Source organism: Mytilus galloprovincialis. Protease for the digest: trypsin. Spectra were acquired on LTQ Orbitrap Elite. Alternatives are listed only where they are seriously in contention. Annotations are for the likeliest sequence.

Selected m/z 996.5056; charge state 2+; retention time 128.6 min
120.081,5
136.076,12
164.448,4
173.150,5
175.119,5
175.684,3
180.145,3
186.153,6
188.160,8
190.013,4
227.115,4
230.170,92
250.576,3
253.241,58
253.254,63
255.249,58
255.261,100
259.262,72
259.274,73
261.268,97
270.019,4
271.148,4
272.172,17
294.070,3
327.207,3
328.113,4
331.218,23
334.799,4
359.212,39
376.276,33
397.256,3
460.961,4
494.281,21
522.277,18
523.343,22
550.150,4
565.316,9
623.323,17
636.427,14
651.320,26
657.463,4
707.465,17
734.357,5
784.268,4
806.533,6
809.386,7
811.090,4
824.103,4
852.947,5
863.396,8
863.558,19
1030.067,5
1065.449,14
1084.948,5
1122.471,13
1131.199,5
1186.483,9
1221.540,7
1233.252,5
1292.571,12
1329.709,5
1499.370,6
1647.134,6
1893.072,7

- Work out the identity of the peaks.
  376.28 (y1 +K(tmt)) | 523.34 (y2 +F) | 636.43 (y3 +L) | 707.47 (y4 +A) | 806.53 (y5 +V) | 863.56 (y6 +G) | 359.21 (b1 +(tmt)-E) | 522.28 (b2 +Y) | 651.32 (b3 +E) | 1186.48 (b8) | 734.36 (b4-CH4SO) | 863.40 (b5-CH4SO) | 1122.47 (b8-CH4SO) | 1221.54 (b9-CH4SO) | 331.22 (a1) | 494.28 (a2) | 623.32 (a3) | 120.08 (immonium F) | 136.08 (immonium Y) | 230.17 (cleaved tag)

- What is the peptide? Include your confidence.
  (tmt)-EYEM(ox)ESDGVALFK(tmt)
Chance of being right: 0.99
Lower-ranked matches: -

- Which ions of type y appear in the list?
  y1, y2, y3, y4, y5 and y6.

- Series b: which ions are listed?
  b1, b2, b3 and b8.

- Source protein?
  Protein disulfide-isomerase (MGAL_10B011470, A0A8B6EJ02), residues 191 to 203; number of other genes with the same peptide: 1.